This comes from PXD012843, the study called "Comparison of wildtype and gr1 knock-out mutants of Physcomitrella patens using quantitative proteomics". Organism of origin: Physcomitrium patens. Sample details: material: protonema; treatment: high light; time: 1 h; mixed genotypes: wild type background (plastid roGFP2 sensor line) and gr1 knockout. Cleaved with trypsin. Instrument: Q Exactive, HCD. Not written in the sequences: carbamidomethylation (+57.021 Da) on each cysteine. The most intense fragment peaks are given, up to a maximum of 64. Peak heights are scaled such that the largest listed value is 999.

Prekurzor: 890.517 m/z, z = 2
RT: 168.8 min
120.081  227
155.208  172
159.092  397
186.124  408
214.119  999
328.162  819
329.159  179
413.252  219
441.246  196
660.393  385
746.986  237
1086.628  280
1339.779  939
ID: NVNLPGVVVDLPTITTK - 0.90
PTMs: none
Molecular formula: C80H138N20O25
Calculated monoisotopic mass: 1779.0142 Da
Bond coverage: 4 of 16
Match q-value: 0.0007
Source protein: Pyruvate kinase (LOC112286572, A0A2K1K1G8)
Protein positions: 184-200
Peaks accounted for: 660.39 [y6], 1339.78 [y13], 214.12 [b2], 328.16 [b3], 441.25 [b4], 186.12 [a2], 413.25 [a4]